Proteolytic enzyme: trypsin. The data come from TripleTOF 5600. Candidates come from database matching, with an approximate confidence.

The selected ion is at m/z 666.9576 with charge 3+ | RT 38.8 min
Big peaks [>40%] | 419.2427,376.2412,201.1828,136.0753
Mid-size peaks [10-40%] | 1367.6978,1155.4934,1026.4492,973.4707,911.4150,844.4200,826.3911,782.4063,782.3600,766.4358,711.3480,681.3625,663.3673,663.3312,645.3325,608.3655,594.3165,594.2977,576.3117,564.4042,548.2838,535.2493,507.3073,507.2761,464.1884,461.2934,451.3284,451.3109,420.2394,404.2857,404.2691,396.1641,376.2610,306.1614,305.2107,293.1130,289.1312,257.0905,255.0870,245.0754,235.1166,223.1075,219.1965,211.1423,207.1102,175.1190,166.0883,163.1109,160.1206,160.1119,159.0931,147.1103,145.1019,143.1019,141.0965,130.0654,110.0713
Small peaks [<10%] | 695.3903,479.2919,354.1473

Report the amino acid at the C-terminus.
R = arginine.

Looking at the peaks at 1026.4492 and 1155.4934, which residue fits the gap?
Taking the difference yields 129.0442, in agreement with glutamate (E), residue mass 129.0426.

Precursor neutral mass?
Computed: 1997.851 Da. Method: (m/z − 1.00728) × 3.

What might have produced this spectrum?
(itraq8)-AMSSYEDEAYEIMR [near certain, 99%]

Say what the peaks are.
175.1190 y1
306.1614 y2
419.2427 y3
548.2838 y4
711.3480 y5
911.4150 y7
1026.4492 y8
1155.4934 y9
594.3165 b3
681.3625 b4
844.4200 b5
973.4707 b6
289.1312 y2-NH3
576.3117 b3-H2O
663.3312 b4-H2O
826.3911 b5-H2O
479.2919 a2
136.0753 imm Y
305.2107 tag ion

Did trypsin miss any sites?
None present.

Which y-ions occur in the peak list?
y1, y2, y3, y4, y5, y7, y8 and y9.

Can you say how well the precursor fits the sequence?
Theoretical m/z = 666.9745, thus error = -25.4 ppm.

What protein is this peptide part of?
dolichyl-diphosphooligosaccharide--protein glycotransferase (Ahy_B05g074386, A0A444YYQ4), residues 599 to 612.